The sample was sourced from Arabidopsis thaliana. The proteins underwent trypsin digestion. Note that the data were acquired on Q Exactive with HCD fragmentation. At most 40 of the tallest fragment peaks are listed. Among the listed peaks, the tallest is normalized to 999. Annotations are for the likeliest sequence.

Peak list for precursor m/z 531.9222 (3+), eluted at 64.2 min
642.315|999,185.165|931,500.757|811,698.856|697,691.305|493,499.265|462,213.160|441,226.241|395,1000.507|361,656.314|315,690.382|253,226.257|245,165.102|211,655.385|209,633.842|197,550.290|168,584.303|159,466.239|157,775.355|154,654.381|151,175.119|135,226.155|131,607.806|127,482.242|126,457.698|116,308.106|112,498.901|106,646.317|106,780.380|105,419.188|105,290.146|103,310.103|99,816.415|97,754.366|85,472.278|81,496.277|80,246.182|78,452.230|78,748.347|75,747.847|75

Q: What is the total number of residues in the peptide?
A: Residues: 13.

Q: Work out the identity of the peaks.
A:
175.119,y1
185.165,a2
213.160,b2
226.155,PK internal
290.146,y2
419.188,y3
452.230,y7 2+
496.277,b5-H3PO4
498.901,y12 3+
499.265,precursor-H3PO4 3+
500.757,y8 2+
550.290,y9 2+
607.806,y10 2+
642.315,y11-H3PO4 2+
646.317,y5
691.305,b6
698.856,y12-H3PO4 2+
747.847,y12 2+
748.347,y12 2+ 13C
775.355,y6
1000.507,y8

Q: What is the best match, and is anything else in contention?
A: VLS(ph)DVPKENIEDR
P(correct): 0.99